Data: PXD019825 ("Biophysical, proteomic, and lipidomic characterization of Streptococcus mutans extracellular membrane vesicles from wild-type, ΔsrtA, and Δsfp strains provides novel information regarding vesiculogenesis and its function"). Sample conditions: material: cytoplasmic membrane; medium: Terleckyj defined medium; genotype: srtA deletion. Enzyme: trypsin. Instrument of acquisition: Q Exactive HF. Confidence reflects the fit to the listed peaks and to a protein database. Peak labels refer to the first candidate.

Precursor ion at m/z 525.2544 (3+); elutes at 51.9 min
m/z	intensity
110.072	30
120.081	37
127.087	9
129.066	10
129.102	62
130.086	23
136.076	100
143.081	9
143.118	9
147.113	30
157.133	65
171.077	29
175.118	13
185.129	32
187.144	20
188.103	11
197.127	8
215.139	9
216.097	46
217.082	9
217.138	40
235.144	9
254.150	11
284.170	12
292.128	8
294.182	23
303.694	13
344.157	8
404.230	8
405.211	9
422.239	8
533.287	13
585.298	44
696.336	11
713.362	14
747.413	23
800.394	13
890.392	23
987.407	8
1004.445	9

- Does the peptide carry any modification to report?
  No, none.

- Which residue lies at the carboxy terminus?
  K, lysine.

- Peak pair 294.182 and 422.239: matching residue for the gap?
  The match is glutamine (Q): gap 128.057, residue mass 128.059.

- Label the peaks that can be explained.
  m/z 147.113: y(1)+ +K
m/z 294.182: y(2)+ +F
m/z 422.239: y(3)+ +Q
m/z 585.298: y(4)+ +Y
m/z 713.362: y(5)+ +Q
m/z 800.394: y(6)+ +S
m/z 216.097: b(2)+ +NT
m/z 344.157: b(4)+ +GA
m/z 129.102: y(1)-H2O+
m/z 130.086: y(1)-NH3+
m/z 404.230: y(3)-H2O+
m/z 405.211: y(3)-NH3+
m/z 696.336: y(5)-NH3+
m/z 188.103: a(2)+
m/z 129.066: int GA
m/z 157.133: int AL-CO
m/z 185.129: int AL
m/z 187.144: int LT-CO
m/z 197.127: int LT-H2O
m/z 215.139: int LT
m/z 217.082: int TD
m/z 292.128: int QY
m/z 120.081: F immonium
m/z 136.076: Y immonium

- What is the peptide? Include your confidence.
  * NTGALTDTSQYQFK | 99%

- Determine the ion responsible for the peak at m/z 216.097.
  You are looking at b(2)+ at m/z 216.097, which corresponds to the first 2 residues (NT), charge 1+.

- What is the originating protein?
  Glucosyltransferase-S (gtfD, P49331), residues 208 to 221.